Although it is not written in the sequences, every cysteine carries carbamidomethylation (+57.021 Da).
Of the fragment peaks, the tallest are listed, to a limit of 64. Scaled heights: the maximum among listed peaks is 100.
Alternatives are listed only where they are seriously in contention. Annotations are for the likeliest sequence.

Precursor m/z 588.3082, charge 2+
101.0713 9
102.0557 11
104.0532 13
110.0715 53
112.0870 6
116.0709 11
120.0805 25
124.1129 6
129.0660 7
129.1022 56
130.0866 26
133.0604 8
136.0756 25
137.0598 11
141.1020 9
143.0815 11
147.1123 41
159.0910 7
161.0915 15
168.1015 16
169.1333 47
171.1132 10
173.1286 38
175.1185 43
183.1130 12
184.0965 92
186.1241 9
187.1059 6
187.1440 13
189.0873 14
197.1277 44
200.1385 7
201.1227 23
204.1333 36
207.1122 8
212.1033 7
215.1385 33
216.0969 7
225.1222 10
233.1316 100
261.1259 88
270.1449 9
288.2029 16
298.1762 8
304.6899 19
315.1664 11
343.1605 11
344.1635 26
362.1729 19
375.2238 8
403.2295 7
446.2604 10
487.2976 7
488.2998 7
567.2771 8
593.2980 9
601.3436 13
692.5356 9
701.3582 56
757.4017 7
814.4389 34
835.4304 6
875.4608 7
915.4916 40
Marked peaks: 104.0532 = Imm-M; 112.0870 = Imm-R-NH3; 175.1185 = y1; 197.1277 = b2-CH4SO; 233.1316 = a2; 261.1259 = b2; 298.1762 = b3-CH4SO; 344.1635 = b3-H2O; 362.1729 = b3; 403.2295 = y2; 701.3582 = y5; 814.4389 = y6; 915.4916 = y7
Peptide call: M[Oxidation]LTINPSK[Succinyl]R
Conf.: secure
Mods: oxidation on M1 and succinylation on K8
Elemental formula: C49H86N14O17S
Intensity explained: 36%
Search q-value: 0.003
Order not shown by the fragments: M1-L2, N5-S7

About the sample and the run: The sample was sourced from Mus musculus. The study asks how lysine succinylation of brain proteins changes after intracerebral hemorrhage in mice. Hemorrhage was induced by collagenase injection into the left striatum, with saline-injected sham controls. Brain tissue was taken 3 days later for label-free quantitative succinylproteomics, with three biological replicates per group. Sample conditions: strain: C57BL/6; material: brain tissue; treatment: sham (saline injection); time: 3 days after surgery; extract: succinyllysine-enriched peptides. The enzyme used for digestion was trypsin. The peptide ions were fragmented by HCD; the mass spectrometer was Q Exactive HF.